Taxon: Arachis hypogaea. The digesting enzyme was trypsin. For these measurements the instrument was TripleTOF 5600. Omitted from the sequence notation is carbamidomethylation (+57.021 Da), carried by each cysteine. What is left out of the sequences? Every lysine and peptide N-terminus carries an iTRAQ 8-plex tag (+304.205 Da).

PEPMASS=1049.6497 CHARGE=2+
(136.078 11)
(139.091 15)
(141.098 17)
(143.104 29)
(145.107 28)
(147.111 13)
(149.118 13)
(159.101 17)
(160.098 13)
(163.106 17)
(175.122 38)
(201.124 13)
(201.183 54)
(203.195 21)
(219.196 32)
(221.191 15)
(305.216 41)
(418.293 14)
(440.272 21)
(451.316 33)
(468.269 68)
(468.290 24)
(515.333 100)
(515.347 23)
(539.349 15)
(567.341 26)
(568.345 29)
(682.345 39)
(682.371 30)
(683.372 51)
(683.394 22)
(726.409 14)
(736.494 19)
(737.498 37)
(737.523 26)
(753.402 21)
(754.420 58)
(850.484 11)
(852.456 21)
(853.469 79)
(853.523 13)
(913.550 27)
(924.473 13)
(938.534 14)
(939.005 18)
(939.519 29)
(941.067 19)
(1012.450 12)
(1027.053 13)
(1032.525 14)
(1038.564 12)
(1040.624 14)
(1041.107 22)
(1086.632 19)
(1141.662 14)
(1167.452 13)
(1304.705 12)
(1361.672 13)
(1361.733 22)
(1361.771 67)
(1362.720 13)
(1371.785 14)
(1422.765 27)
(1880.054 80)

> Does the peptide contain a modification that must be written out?
None.

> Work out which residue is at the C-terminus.
R = arginine.

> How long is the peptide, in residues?
It has 13 residues.

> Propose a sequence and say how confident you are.
KGYEVAIVDNLIR
Probability correct: 0.99
Runners-up: none

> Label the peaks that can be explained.
515.33 is y4, 305.22 is whole tag, 175.12 is y1, 913.55 is y8, 737.52 is b1, 1361.73 is y12, 1041.11 is precursor-NH3^2, 1086.63 is b4, 1141.66 is y10, 1040.62 is precursor-H2O^2, 1304.71 is y11, 136.08 is imm Y

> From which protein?
UDP-sulfoquinovose synthase (SQD1, H9L6X4), residues 106 to 118; the same sequence is also encoded elsewhere (other genes: 1).

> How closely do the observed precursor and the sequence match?
From the calculated m/z, 1049.6277, an error of +21.0 ppm follows.

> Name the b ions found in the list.
b1 and b4.